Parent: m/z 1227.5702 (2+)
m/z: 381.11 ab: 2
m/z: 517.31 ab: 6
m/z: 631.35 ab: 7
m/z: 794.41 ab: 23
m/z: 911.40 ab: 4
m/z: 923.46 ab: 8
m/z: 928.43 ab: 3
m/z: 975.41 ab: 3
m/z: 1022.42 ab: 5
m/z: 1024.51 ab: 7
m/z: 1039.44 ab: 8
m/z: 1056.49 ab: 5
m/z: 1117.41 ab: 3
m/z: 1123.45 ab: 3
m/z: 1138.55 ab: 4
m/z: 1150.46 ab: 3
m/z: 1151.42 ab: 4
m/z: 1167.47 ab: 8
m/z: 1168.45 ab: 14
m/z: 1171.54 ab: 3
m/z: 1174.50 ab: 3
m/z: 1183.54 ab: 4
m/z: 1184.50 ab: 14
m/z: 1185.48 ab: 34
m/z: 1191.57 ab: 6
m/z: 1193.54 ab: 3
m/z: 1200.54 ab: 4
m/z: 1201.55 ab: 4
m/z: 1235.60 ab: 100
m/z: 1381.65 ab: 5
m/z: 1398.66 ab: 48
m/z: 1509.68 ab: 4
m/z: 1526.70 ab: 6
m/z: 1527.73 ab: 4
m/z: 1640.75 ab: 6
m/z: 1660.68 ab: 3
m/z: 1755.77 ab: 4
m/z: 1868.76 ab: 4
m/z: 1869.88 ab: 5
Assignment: INEQTNNNQYPNTEYNTIQR
Reliability: 0.99
Mods: none | Formula: C102H156N32O39 | Error: +2.1 ppm | Explained intensity: 65% | Protein: Merozoite surface protein MSA180 (PF3D7_1014100, Q8IJQ4) | Residues: 1083-1102 | Observed mass: 2453.126 Da | Order taken from the database: I1-N7, T17-R20
Ion assignments: 517.31 y4+, 631.35 y5+, 794.41 y6+, 911.40 b8-NH3+, 923.46 y7+, 928.43 b8+, 1024.51 y8+, 1039.44 b9-NH3+, 1056.49 b9+, 1138.55 y9+, 1201.55 b10-H2O+, 1235.60 y10+, 1381.65 y11-NH3+, 1398.66 y11+, 1509.68 y12-NH3+, 1526.70 y12+, 1640.75 y13+

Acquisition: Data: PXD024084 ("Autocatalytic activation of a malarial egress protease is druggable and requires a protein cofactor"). Sample species: Plasmodium falciparum 3D7. Experimental condition: material: schizonts (in human erythrocytes); extract: anti-HA immunoprecipitate, SDS-PAGE gel band; fraction: gel band I. The sample was digested using trypsin. Which instrument and fragmentation? Orbitrap Fusion Lumos and CID.